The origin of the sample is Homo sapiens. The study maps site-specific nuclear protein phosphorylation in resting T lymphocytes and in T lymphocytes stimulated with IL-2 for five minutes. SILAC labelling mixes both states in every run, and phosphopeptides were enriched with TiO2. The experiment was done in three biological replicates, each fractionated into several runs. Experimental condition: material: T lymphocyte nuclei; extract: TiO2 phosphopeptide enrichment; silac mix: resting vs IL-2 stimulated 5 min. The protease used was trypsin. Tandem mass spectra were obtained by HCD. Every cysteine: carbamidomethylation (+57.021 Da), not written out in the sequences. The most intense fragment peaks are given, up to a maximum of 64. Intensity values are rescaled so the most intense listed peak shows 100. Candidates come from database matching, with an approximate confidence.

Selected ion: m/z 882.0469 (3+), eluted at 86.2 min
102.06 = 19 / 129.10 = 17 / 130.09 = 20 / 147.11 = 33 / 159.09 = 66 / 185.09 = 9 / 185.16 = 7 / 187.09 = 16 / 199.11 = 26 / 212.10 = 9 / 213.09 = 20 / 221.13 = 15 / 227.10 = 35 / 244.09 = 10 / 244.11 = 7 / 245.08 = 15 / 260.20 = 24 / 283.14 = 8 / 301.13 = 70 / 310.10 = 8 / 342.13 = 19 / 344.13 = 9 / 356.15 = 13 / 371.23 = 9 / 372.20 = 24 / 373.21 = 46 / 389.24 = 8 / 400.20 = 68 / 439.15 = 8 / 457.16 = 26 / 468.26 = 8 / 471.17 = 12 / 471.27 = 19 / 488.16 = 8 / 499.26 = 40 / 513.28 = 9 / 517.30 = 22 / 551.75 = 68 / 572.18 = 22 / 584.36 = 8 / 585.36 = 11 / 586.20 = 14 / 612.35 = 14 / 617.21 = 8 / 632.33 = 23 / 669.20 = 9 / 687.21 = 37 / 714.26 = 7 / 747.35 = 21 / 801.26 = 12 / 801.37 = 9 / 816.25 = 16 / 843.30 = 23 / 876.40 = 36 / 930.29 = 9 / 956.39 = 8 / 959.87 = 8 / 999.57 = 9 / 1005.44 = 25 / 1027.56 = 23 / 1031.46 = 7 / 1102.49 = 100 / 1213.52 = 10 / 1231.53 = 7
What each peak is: {"102.06": "immonium E", "129.10": "y_1-H2O", "130.09": "y_1-NH3", "147.11": "y_1", "159.09": "immonium W", "185.09": "internal PD-CO", "199.11": "internal EP-CO", "212.10": "internal NP", "213.09": "internal PD", "227.10": "internal EP", "244.09": "internal DQ", "244.11": "internal GW", "245.08": "internal DE", "260.20": "y_2", "301.13": "b_3", "342.13": "internal PDE", "356.15": "internal EPE", "371.23": "y_3-H2O", "372.20": "a_4", "389.24": "y_3", "400.20": "b_4", "457.16": "internal PDED", "471.17": "internal DEPE", "471.27": "a_5", "488.16": "internal EDDQ", "499.26": "b_5", "517.30": "y_4", "551.75": "y_9^2", "572.18": "internal PDEDD", "584.36": "a_6", "585.36": "a_6 isotope", "586.20": "internal PEEDD", "612.35": "b_6", "632.33": "y_5", "687.21": "internal PDEDDD", "714.26": "internal PEEDDQ", "747.35": "y_6", "876.40": "y_7", "1005.44": "y_8", "1102.49": "y_9", "1213.52": "y_10-H2O", "1231.53": "y_10"}
Sequence: GGWVVINPDEDDDEPEEDDQEIK isolated at M+1
Estimated confidence: high
Mods: none; Calculated monoisotopic mass: 2642.1144 Da; Intensity explained: 79%; Bond coverage: 14 of 22; Source protein: Nuclear exosome regulator NRDE2 (NRDE2, Q9H7Z3); Protein positions: 548-570; Organism: Homo sapiens; Measured neutral mass: 2643.119 Da (M+1 peak); Order not shown by the fragments: G1-W3, N7-D13